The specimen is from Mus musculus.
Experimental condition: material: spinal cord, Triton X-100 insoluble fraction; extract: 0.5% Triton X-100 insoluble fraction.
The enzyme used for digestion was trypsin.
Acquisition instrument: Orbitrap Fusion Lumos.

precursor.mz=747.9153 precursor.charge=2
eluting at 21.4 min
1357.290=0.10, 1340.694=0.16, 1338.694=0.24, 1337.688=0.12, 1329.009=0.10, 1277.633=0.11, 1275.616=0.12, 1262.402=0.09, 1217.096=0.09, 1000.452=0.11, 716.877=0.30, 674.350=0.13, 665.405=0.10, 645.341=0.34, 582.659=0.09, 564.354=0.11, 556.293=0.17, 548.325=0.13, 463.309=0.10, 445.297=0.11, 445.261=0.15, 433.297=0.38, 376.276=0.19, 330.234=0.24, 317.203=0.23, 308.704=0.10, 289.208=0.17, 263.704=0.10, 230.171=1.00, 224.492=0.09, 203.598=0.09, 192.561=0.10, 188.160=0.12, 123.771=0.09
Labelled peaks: y1 +K[+229.1629] = 376.276, y2 +S = 463.309, y3 +T = 564.354, y4 +T = 665.405, b1 +[+229.1629]-S = 317.203, b2 +Q = 445.261, b4 +AE = 645.341, y2-18 = 445.297, a1 = 289.208, cleaved tag = 230.171
Rank 1: [+229.1629]-SQAEQGTTSK[+229.1629] (firm)
PTMs: a TMT 6/10/11-plex tag on the N-terminus and a TMT 6/10/11-plex tag on K10
Formula: C56[13C]8H109N15[15N]2O23
Theoretical neutral mass: 1493.8091 Da
Backbone bonds with an ion: 7 of 9
Protein: Dual specificity calcium/calmodulin-dependent 3',5'-cyclic nucleotide phosphodiesterase 1C (Pde1c, Q64338)
Residues: 554-563
Species: Mus musculus